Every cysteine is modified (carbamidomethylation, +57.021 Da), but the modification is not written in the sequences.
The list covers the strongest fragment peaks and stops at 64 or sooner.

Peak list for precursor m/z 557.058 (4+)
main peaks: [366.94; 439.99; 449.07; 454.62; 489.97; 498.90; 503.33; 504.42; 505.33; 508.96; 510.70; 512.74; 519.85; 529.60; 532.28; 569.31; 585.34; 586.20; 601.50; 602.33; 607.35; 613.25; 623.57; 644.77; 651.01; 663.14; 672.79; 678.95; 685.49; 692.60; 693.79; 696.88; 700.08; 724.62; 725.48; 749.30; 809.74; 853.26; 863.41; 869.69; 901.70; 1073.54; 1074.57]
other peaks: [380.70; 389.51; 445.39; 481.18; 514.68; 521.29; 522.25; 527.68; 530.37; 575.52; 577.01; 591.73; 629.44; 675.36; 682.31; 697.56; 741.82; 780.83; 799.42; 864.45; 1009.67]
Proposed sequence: HTGKPSGIFVKPINM[Oxidation]VNLEK
P(correct): 0.99
Chemical formula: C100H165N27O28S
Monoisotopic mass: 2224.2038 Da
Share of listed intensity explained: 37%
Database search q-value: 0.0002
Organism: Mus musculus
Order taken from the database: T2-K4, P12-I13, M15-V16, N17-K20
Peak identities: 503.33 -> y4, 512.74 -> b10²⁺, 521.29 -> b5, 577.01 -> b11²⁺, 585.34 -> y5-NH3, 601.50 -> y10²⁺ or y16³⁺, 651.01 -> y11²⁺, 696.88 -> y19³⁺, 724.62 -> y12²⁺, 749.30 -> y6, 780.83 -> y13²⁺, 809.74 -> y14²⁺, 853.26 -> y15²⁺ or b16-H2O²⁺, 863.41 -> y7, 864.45 -> y7 13C, 901.70 -> y16²⁺, 1073.54 -> y9, 1074.57 -> y9 13C

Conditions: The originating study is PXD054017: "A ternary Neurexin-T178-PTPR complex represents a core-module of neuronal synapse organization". Organisms in this study: Mus musculus and Rattus norvegicus. Protease for the digest: trypsin. Expect fragment mass errors of up to 0.5 m/z.